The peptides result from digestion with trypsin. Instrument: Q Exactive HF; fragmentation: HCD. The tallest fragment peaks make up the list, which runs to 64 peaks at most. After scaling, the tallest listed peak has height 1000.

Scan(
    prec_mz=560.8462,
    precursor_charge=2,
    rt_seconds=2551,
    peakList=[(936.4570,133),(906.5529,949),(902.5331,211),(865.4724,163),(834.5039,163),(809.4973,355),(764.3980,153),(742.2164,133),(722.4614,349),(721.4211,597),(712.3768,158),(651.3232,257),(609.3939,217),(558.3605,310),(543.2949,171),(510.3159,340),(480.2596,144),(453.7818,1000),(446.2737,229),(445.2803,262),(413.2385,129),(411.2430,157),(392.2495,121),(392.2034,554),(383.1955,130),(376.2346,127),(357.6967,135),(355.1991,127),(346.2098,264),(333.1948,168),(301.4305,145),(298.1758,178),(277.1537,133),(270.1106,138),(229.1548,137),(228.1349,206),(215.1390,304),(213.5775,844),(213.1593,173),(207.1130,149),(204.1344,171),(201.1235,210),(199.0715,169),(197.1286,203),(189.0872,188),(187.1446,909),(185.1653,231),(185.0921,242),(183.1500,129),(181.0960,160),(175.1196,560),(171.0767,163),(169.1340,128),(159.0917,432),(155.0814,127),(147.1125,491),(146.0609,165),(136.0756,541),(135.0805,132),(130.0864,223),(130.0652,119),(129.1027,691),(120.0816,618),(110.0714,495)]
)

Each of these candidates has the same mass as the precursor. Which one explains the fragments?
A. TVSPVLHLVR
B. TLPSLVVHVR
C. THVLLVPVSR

Answer B: TLPSLVVHVR. Count of matched b and y ions: 3 for A, 9 for B and 2 for C.

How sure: 99%
Marked peaks: 175.1196 = y(1), 411.2430 = y(3), 510.3159 = y(4), 609.3939 = y(5), 722.4614 = y(6), 809.4973 = y(7), 906.5529 = y(8), 453.7818 = y(8)^2+, 215.1390 = b(2), 197.1286 = b(2)-18, 187.1446 = a(2), 298.1758 = int LPS, 110.0714 = H immonium